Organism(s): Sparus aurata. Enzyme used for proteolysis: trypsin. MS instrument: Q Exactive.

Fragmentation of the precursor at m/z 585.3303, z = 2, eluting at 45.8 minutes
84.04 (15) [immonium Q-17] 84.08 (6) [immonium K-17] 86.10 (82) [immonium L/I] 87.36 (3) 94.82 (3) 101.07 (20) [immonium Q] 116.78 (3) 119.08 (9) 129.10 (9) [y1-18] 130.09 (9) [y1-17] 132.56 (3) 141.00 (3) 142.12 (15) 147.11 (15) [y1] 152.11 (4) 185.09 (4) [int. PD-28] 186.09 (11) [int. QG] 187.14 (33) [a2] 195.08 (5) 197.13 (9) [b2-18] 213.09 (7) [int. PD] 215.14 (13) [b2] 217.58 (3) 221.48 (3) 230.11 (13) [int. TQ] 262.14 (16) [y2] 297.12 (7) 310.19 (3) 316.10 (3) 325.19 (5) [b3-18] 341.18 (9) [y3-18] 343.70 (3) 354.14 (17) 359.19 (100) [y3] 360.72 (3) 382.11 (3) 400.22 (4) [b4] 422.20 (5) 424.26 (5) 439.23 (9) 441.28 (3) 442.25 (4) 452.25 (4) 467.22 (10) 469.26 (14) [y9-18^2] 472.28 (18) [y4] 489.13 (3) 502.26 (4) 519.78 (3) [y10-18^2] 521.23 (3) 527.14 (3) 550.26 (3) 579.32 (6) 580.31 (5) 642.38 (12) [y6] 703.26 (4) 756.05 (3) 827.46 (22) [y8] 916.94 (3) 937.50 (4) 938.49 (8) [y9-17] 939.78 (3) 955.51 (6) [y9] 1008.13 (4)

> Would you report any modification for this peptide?
No, none to report.

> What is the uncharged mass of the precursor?
1168.646 Da, from (m/z − 1.00728) × 2.

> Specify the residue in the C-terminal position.
Lysine, written K.

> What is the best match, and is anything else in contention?
ITQGQGLLPDK (confidence 99%)

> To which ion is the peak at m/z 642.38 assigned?
The ion at m/z 642.38 is y6, corresponding to the last 6 residues (GLLPDK), charge 1+.